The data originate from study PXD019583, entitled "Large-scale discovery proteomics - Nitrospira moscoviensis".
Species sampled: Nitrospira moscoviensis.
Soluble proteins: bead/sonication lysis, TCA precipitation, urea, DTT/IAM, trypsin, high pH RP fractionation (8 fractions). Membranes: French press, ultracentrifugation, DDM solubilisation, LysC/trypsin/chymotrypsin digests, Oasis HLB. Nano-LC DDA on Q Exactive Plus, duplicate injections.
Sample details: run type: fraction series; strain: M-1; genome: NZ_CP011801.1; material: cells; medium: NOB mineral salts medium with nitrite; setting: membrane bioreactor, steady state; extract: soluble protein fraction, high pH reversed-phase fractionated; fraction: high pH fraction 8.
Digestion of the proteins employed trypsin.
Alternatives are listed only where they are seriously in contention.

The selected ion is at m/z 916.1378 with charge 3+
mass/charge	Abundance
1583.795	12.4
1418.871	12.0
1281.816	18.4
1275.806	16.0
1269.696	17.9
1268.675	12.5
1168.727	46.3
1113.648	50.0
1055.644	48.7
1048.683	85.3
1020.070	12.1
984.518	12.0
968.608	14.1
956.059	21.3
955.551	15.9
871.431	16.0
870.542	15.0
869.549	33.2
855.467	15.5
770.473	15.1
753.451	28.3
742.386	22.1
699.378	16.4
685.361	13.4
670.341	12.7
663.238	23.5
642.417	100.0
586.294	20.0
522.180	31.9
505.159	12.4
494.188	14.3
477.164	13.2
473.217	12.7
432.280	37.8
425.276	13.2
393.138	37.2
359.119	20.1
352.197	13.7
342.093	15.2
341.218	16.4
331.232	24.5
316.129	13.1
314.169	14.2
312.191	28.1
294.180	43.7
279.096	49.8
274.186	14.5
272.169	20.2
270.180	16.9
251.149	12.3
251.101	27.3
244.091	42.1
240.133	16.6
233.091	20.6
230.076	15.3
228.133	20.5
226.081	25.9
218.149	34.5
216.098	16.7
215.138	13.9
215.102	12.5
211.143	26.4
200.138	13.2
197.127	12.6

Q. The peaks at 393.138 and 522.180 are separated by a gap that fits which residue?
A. gap=129.042; residue=glutamate (E); residue mass=129.043

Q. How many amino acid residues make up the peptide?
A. 24 residues.

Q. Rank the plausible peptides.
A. {"YDNEWEGVSFTHLLSVVQPLTLAK": "almost certain"}

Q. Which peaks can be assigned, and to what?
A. {"200.14": "y2-H2O", "218.15": "y2", "251.10": "a2", "279.10": "b2", "294.18": "internal PLT-H2O", "312.19": "internal PLT", "331.23": "y3", "352.20": "internal THL", "359.12": "internal DNE", "393.14": "b3", "425.28": "internal PLTL", "432.28": "y4", "494.19": "a4", "505.16": "b4-NH3", "522.18": "b4", "642.42": "y6", "753.45": "y7-NH3", "770.47": "y7", "869.55": "y8", "955.55": "y18++", "956.06": "y18++ 13C", "968.61": "y9", "1020.07": "y19++", "1055.64": "y10", "1168.73": "y11", "1281.82": "y12", "1418.87": "y13"}
Likely interfering peptide: AIEELGGIPLILPLVAGR/2 at m/z 916.05, with b3 314.17, b7 670.34, y10 1048.68, y13 1275.81